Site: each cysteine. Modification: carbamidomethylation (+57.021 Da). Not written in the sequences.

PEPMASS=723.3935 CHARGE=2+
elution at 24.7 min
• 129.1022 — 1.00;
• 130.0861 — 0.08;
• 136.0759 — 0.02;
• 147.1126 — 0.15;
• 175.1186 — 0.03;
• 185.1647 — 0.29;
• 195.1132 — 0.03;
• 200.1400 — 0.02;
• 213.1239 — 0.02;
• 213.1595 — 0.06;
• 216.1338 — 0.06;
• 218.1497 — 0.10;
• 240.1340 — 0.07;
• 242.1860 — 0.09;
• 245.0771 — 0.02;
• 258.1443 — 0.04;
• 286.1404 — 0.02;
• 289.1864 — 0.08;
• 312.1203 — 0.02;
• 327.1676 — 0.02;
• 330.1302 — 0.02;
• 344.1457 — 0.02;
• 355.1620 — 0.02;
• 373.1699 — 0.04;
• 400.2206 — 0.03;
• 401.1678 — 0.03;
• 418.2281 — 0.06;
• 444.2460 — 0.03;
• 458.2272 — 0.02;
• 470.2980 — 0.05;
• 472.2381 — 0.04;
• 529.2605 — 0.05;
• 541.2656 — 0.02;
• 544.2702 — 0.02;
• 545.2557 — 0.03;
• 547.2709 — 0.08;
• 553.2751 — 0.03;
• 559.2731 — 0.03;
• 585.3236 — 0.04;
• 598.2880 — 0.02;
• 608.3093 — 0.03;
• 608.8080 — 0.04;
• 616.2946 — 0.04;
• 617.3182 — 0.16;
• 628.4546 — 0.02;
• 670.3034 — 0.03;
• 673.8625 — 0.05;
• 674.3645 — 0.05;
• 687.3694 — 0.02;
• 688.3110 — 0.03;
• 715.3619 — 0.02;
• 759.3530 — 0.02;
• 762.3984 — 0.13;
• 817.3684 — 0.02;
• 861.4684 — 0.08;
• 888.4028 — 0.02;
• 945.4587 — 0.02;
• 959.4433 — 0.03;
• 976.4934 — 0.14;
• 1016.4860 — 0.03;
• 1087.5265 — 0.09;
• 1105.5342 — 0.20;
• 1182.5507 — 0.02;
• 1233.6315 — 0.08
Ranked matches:
  VLKEDVSKEEAAK	90%
Share of listed intensity explained: 87%
Cleavages seen: 11 of 12
From protein: Large ribosomal subunit protein bL12 (rplL, Q73JJ6)
Observed mass: 1444.772 Da
Residues whose order the peaks leave open: S7-K8
Fragment assignments: y1 +K at 147.1126, y2 +A at 218.1497, y3 +A at 289.1864, y4 +E at 418.2281, y5 +E at 547.2709, y7 +SK at 762.3984, y8 +V at 861.4684, y9 +D at 976.4934, y10 +E at 1105.5342, y10 2+ at 553.2751, y11 +K at 1233.6315, y11 2+ at 617.3182, y12 2+ +L at 673.8625, b2 +VL at 213.1595, b4 +KE at 470.2980, b5 +D at 585.3236, y1-H2O at 129.1022, y1-NH3 at 130.0861, y2-H2O at 200.1400, y4-H2O at 400.2206, y5-H2O at 529.2605, y10-H2O at 1087.5265, y10-H2O 2+ at 544.2702, y11-H2O 2+ at 608.3093, y11-NH3 2+ at 608.8080, a2 at 185.1647, int SK at 216.1338, int KE-H2O at 240.1340, int LK at 242.1860, int ED at 245.0771, int KE at 258.1443, int EEA-H2O at 312.1203, int EEA at 330.1302, int EDV at 344.1457, int KED-H2O at 355.1620, int KED at 373.1699, int EEAA at 401.1678, int VSKE at 444.2460, int KEEA at 458.2272, int KEDV at 472.2381, y12 2+ 13C at 674.3645

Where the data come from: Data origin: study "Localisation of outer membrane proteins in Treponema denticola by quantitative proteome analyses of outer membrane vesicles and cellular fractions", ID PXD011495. In terms of species, the sample is from Treponema denticola ATCC 35405. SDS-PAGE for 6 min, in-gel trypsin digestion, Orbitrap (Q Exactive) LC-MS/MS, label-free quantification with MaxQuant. Conditions of this sample: strain: ATCC 35405. The proteins had been digested by trypsin. Instrument = Q Exactive; fragmentation = HCD.